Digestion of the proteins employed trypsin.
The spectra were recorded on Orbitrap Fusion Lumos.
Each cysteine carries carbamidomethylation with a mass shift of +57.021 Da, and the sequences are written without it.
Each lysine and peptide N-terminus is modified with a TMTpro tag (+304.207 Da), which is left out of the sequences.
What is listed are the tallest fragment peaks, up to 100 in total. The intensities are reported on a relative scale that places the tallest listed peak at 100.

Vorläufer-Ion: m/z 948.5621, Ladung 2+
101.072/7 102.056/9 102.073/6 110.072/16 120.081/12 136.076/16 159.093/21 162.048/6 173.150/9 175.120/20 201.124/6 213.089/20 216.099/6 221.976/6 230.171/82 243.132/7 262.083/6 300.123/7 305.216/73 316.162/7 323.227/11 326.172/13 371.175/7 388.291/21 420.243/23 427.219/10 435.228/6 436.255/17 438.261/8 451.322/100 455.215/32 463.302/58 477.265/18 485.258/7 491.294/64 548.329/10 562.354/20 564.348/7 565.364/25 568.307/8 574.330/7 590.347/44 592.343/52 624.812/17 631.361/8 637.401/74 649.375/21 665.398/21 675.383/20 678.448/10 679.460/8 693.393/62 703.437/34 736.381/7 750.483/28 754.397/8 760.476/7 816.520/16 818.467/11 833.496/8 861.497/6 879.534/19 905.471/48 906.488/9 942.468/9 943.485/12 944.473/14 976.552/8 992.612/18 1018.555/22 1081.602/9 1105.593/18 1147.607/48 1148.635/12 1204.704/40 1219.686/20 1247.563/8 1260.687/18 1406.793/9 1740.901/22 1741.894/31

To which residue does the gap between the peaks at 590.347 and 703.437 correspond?
The separation is 113.090, consistent with leucine or isoleucine (L/I) at residue mass 113.084.

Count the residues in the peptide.
Peptide length = 11 residues.

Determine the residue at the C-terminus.
Lysine (K)

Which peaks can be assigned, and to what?
| m/z | ion |
|---|---|
| 451.32 | y1 +K |
| 565.36 | y2 +N |
| 678.45 | y3 +I |
| 420.24 | b1 +D |
| 477.27 | b2 +G |
| 590.35 | b3 +I |
| 703.44 | b4 +I |
| 816.52 | b5 +L |
| 976.55 | b6 +C |
| 1105.59 | b7 +E |
| 562.35 | a3 |
| 102.06 | immonium E |
| 305.22 | intact tag |

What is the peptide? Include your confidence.
DGIILCELINK, 99%

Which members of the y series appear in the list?
y1, y2 and y3.

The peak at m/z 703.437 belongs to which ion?
m/z 703.437 = b4; the first 4 residues (DGII), charge 1+.